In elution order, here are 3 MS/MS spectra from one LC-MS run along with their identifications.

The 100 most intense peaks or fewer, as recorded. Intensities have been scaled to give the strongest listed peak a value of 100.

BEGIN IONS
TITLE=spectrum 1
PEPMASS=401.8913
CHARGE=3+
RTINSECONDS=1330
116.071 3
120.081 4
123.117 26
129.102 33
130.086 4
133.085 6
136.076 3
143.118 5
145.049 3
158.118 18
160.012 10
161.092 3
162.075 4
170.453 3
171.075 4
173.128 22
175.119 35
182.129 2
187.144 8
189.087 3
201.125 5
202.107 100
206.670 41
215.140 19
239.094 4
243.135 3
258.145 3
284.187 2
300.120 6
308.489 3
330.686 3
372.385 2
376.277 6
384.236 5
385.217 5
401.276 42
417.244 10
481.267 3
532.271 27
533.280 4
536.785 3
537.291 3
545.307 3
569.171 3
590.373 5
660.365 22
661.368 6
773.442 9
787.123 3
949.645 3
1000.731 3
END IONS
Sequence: IESTLKDIER
Confidence: secure, 99%
Assigned peaks: 175.119 -> y_1 | 532.271 -> y_4 | 660.365 -> y_5 | 215.140 -> a_2 | 417.244 -> y_3 | 773.442 -> y_6 | 661.368 -> y_5 M+1 | 533.280 -> y_4 M+1 | 537.291 -> y_9-H2O^2 M+1 | 481.267 -> y_8^2 | 330.686 -> y_5^2 | 536.785 -> y_9-H2O^2 | 243.135 -> b_2

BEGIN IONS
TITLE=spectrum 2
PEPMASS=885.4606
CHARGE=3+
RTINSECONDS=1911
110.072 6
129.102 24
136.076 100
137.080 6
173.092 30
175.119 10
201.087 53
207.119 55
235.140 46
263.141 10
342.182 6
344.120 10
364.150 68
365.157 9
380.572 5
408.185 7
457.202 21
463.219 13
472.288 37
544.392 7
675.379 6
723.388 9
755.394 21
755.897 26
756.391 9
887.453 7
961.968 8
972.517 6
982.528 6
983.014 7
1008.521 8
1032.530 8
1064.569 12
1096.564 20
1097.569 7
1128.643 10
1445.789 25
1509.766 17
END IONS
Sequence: AEYVIDNNLLPHM(ox)GVSPEDRIKK
Confidence: probable, 90%
Assigned peaks: 136.076 -> imm. Y | 364.150 -> b_3 | 201.087 -> b_2 | 173.092 -> a_2 | 755.897 -> y_13^2 M+1 | 1445.789 -> y_13-CH4SO | 129.102 -> y_1-H2O | 457.202 -> int IDNN | 755.394 -> y_13^2 | 1096.564 -> y_19^2 | 1509.766 -> y_13 | 463.219 -> b_4 | 344.120 -> int DNN | 263.141 -> int YV | 1128.643 -> y_10 | 365.157 -> b_3 M+1 | 544.392 -> y_4 | 110.072 -> imm. H | 982.528 -> y_17^2 | 137.080 -> imm. Y M+1

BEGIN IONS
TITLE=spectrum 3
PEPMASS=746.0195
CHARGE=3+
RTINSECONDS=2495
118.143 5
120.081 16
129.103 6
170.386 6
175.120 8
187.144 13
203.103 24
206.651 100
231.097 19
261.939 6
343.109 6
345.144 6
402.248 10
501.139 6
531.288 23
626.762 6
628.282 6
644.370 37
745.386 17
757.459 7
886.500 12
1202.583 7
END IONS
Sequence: TENPEKMDEFEEIIEINR
Confidence: probable, 90%
Assigned peaks: 644.370 -> y_5 | 203.103 -> a_2 | 531.288 -> y_4 | 231.097 -> b_2 | 120.081 -> imm. F | 886.500 -> y_7 | 402.248 -> y_3 | 175.120 -> y_1 | 757.459 -> y_6 | 345.144 -> b_3

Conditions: Species: Pyrococcus furiosus. Structure-function study of archaeal RNA polymerase and Spt4/5 in Pyrococcus furiosus. Affinity purification-mass spectrometry compared His-tagged RNA polymerase (rpoD-tagged strain) pulldowns with a His-tag-only control strain to identify interacting proteins, four replicates each. Proteins were proteolysed with trypsin. MS used: Q Exactive HF.